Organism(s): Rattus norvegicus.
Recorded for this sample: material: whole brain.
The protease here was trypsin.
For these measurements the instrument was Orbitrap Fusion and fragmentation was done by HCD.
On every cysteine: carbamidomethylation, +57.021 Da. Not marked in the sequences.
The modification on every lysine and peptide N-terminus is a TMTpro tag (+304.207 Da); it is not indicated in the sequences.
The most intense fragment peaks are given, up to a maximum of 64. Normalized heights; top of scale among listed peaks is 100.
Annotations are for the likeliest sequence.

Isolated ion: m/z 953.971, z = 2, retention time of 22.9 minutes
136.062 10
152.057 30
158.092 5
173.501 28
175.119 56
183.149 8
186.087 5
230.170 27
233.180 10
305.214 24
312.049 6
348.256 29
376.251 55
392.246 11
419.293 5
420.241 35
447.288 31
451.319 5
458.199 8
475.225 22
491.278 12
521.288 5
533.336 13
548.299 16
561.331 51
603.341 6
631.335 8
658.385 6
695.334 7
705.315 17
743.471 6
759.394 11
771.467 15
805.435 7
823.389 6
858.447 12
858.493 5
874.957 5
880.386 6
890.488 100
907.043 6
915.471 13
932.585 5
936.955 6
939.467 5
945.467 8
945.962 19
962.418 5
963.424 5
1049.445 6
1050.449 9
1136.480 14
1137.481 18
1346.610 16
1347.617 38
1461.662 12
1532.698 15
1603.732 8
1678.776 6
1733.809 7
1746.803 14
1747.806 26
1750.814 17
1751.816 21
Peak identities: 175.119 = y1 +R, 475.225 = y4 +NAD, 705.315 = y6 +TE, 962.418 = y8 +QE, 1049.445 = y9 +S, 1136.480 = y10 +S, 1346.610 = y12 +PI, 376.251 = b1 +A, 447.288 = b2 +A, 561.331 = b3 +N, 658.385 = b4 +P, 771.467 = b5 +I, 858.493 = b6 +S, 158.092 = y1-NH3, 458.199 = y4-NH3, 348.256 = a1, 419.293 = a2, 533.336 = a3, 743.471 = a5, 945.467 = prec-NH3²⁺, 305.214 = intact tag, 963.424 = y8 iso1, 1137.481 = y10 iso1
Call: AANPISSQETENADR (very strong)
Molecular formula: C71[13C]7H128N22[15N]2O31 | Theoretical neutral mass: 1905.9353 Da | Explained intensity: 41% | Backbone bonds with an ion: 10 of 14 | Source protein: Transient receptor potential cation channel subfamily M member 3 (Trpm3, A0A8I6ALW5) | Position in protein: 1644-1658 | Species: Rattus norvegicus | Order taken from the database: Q8-E9, T10-E11, N12-D14